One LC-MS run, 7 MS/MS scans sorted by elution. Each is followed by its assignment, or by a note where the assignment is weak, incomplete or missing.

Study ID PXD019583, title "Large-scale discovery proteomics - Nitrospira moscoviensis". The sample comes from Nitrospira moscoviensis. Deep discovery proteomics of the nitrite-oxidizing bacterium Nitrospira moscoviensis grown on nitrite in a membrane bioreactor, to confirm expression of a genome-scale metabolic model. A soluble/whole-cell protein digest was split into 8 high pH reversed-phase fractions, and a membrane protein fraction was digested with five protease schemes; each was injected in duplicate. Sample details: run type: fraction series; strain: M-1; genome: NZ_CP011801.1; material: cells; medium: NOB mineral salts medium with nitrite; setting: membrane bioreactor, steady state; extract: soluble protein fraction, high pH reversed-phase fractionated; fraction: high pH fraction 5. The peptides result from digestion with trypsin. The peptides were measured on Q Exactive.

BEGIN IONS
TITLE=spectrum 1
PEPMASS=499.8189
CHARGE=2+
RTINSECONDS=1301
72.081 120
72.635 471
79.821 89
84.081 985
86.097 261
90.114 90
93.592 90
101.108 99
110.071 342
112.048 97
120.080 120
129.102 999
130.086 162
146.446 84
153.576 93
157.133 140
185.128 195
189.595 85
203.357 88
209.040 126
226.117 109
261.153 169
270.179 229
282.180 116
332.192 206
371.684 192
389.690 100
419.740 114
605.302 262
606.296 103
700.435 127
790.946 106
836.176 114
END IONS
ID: KGLVIGVANK (fairly confident, 90%)
Bond coverage: 3 of 9; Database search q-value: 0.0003; Observed mass: 997.623 Da; Order not shown by the fragments: K1-L3, V4-V7, N9-K10
Peak identities: V immonium 72.081, K-NH3 immonium 84.081, L/I immonium 86.097, a1 101.108, y1-H2O 129.102, y1-NH3 130.086, y2 261.153, b3-NH3 282.180, y3 332.192, y7 700.435

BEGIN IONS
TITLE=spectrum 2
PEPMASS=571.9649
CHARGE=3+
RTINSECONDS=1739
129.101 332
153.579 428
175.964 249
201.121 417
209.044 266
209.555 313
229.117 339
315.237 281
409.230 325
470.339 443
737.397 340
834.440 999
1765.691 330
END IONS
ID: LDGTLGSHVPPTTPGHK (tentative, 60%)
Observed mass: 1712.873 Da
Peak identities: y1-H2O 129.101, a2 201.121, b2 229.117, y7 737.397, y8 834.440

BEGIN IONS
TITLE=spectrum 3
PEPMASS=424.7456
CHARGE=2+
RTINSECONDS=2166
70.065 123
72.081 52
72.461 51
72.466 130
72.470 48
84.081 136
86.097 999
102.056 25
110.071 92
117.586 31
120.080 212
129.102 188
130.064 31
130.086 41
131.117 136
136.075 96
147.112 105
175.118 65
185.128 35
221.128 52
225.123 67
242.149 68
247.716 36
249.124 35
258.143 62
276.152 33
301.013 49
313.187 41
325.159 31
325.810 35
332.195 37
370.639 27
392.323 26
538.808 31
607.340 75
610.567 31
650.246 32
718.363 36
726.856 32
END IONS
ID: LQALFEK (fairly confident, 95%)
Bond coverage: 4 of 6; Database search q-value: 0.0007; Observed mass: 847.477 Da; Order not shown by the fragments: L1-Q2, L4-F5
Peak identities: K-NH3 immonium 84.081, L/I immonium 86.097, F immonium 120.080, y1-H2O 129.102, y1-NH3 130.086, y1 147.112, int AL 185.128, b2-NH3 225.123, b2 242.149, y2-H2O 258.143, y2 276.152, b3 313.187, int ALF 332.195, y5 607.340, y6-NH3 718.363

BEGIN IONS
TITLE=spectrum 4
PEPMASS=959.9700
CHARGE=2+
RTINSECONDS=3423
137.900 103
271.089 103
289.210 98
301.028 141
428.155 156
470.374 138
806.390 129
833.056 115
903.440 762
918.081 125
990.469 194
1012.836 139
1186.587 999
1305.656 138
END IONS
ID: SSMTGVGLPVSPPTSAESSK (tentative, 60%)
Observed mass: 1917.925 Da
Peak identities: y8 806.390, y9 903.440, y10 990.469, y12 1186.587

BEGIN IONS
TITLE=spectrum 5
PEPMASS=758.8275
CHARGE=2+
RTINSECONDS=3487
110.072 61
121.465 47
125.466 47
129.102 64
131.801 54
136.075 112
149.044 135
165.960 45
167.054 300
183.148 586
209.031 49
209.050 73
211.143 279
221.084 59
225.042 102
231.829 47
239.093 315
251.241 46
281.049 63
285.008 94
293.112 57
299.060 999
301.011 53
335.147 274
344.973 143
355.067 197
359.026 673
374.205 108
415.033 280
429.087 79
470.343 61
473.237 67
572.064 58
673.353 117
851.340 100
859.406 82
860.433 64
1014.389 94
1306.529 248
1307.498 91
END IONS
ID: PIYEYLC[Carbamidomethyl]QDC[Carbamidomethyl]R (fairly confident, 90%)
Bond coverage: 4 of 10; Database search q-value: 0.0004; Observed mass: 1515.640 Da; Order not shown by the fragments: P1-I2, E4-Y5, L6-D9, C10-R11
Peak identities: Y immonium 136.075, a2 183.148, b2 211.143, y2 335.147, b3 374.205, y6 851.340, y9 1306.529

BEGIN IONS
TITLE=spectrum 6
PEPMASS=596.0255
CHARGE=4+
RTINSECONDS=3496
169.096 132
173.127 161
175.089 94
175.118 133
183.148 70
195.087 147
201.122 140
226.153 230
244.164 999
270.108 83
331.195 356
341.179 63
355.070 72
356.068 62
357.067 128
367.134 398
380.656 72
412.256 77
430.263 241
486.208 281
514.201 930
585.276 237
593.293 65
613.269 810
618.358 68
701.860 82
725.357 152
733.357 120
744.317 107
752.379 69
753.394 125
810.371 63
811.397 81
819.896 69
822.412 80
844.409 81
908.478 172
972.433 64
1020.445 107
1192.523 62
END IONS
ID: HGGDFVM[Oxidation]ATPDRIEYMDVSPK (fairly confident, 85%)
Bond coverage: 9 of 20; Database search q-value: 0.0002; Observed mass: 2380.073 Da; Order not shown by the fragments: H1-G2, G3-D4, A8-T9, P10-D17, P20-K21
Peak identities: b2 195.087, y2-H2O 226.153, y2 244.164, y3 331.195, b4 367.134, b7++ 380.656, y4-H2O 412.256, y4 430.263, a5 486.208, b5 514.201, a6 585.276, b6 613.269, y12++ 725.357, y14++ 811.397

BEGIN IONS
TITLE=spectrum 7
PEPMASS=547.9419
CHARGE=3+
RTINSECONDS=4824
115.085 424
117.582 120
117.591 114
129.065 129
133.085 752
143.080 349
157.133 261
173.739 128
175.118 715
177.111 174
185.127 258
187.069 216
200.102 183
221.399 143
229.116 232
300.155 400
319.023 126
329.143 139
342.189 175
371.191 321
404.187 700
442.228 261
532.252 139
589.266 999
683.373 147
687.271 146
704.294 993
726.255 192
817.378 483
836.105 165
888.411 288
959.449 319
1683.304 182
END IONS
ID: AALDALQAALDGQGGDR (confident, 99%)
Bond coverage: 10 of 16; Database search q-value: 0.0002; Observed mass: 1640.804 Da; Order not shown by the fragments: L3-D4, L6-Q7, G12-Q13, G14-D16
Peak identities: a2 115.085, b2 143.080, int AL-CO 157.133, y1 175.118, int AL 185.127, int DA 187.069, int QA 200.102, int LD 229.116, int ALD 300.155, b4 371.191, y4 404.187, b5 442.228, y6 589.266, b7 683.373, y7-NH3 687.271, y7 704.294, y8 817.378, y9 888.411, y10 959.449